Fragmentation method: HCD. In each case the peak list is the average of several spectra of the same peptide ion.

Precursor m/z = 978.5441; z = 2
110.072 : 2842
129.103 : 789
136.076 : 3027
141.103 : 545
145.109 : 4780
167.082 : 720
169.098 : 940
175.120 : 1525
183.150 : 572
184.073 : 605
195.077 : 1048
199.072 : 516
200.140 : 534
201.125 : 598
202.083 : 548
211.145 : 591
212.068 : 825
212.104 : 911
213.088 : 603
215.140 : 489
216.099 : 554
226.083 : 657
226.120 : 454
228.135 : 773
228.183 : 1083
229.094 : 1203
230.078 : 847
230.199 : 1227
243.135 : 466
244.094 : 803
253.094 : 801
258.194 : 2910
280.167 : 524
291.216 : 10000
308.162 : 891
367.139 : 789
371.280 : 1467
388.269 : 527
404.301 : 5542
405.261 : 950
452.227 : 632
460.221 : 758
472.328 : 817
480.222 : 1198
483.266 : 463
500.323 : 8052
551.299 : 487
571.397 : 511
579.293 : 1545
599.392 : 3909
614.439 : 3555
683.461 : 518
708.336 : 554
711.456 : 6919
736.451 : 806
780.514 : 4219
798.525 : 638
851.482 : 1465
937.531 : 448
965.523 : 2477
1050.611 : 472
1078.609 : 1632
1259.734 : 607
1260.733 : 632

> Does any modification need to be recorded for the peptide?
Yes. Modification entry: an iTRAQ 4-plex tag on the N-terminus, phosphorylation on S10 and an iTRAQ 4-plex tag on K14.

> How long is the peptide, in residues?
Peptide length = 14 residues.

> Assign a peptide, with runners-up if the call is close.
[+144.1021]-IIEVHDNIPS[+79.9663]PIIK[+144.1021] (0.99)

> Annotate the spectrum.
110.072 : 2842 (immonium H)
129.103 : 789 (n/a)
136.076 : 3027 (n/a)
141.103 : 545 (n/a)
145.109 : 4780 (tag ion)
167.082 : 720 (n/a)
169.098 : 940 (n/a)
175.120 : 1525 (n/a)
183.150 : 572 (int(IP-28))
184.073 : 605 (n/a)
195.077 : 1048 (n/a)
199.072 : 516 (n/a)
200.140 : 534 (int(NI-28))
201.125 : 598 (n/a)
202.083 : 548 (int(DN-28))
211.145 : 591 (int(IP))
212.068 : 825 (n/a)
212.104 : 911 (n/a)
213.088 : 603 (n/a)
215.140 : 489 (int(IE-28))
216.099 : 554 (n/a)
226.083 : 657 (n/a)
226.120 : 454 (n/a)
228.135 : 773 (int(NI))
228.183 : 1083 (n/a)
229.094 : 1203 (n/a)
230.078 : 847 (int(DN))
230.199 : 1227 (a1)
243.135 : 466 (int(IE))
244.094 : 803 (n/a)
253.094 : 801 (int(HD))
258.194 : 2910 (b1)
280.167 : 524 (n/a)
291.216 : 10000 (y1)
308.162 : 891 (n/a)
367.139 : 789 (int(HDN))
371.280 : 1467 (b2)
388.269 : 527 (n/a)
404.301 : 5542 (y2)
405.261 : 950 (n/a)
452.227 : 632 (n/a)
460.221 : 758 (n/a)
472.328 : 817 (a3)
480.222 : 1198 (int(HDNI))
483.266 : 463 (b7^2+)
500.323 : 8052 (b3)
551.299 : 487 (n/a)
571.397 : 511 (a4)
579.293 : 1545 (n/a)
599.392 : 3909 (b4)
614.439 : 3555 (y4)
683.461 : 518 (y5-98)
708.336 : 554 (n/a)
711.456 : 6919 (n/a)
736.451 : 806 (b5)
780.514 : 4219 (y6-98)
798.525 : 638 (n/a)
851.482 : 1465 (b6)
937.531 : 448 (a7)
965.523 : 2477 (b7)
1050.611 : 472 (a8)
1078.609 : 1632 (b8)
1259.734 : 607 (y10-98)
1260.733 : 632 (y10-98 M+1)